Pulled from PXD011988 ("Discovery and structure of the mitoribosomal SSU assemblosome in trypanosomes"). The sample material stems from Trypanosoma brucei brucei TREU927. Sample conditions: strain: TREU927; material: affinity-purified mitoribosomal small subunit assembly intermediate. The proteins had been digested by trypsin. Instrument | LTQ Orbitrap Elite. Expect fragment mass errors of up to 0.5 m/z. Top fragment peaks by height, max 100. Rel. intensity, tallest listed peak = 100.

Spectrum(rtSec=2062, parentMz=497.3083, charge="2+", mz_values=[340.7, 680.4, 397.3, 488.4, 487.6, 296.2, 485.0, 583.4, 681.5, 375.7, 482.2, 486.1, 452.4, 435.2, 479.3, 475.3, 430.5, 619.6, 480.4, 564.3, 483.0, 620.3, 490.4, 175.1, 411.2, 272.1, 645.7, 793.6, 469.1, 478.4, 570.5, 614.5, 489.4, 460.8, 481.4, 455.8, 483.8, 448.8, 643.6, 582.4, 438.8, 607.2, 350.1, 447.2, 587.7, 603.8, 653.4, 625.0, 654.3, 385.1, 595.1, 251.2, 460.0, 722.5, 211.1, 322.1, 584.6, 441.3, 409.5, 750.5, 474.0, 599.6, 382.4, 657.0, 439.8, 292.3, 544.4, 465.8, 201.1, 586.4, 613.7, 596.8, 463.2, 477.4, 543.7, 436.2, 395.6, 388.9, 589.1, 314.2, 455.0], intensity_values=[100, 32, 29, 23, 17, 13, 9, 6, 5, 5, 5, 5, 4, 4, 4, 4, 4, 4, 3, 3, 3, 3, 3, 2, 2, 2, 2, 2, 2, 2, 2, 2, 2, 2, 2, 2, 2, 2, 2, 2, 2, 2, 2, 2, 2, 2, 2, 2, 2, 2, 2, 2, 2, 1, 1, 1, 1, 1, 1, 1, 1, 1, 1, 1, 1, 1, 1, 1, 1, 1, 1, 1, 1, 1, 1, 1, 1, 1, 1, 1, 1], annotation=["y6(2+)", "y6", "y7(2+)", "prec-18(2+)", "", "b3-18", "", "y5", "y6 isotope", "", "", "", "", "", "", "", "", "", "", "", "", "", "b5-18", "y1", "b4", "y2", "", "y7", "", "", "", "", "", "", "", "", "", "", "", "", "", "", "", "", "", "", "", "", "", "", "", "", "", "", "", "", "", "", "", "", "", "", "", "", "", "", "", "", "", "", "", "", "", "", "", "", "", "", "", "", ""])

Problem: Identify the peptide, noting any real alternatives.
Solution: LSLPPTLPR
Reliability: confident

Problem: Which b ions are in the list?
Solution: b4.

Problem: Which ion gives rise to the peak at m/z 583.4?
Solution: m/z 583.4 represents y5, namely the last 5 residues (PTLPR), charge 1+.

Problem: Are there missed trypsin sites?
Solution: Zero.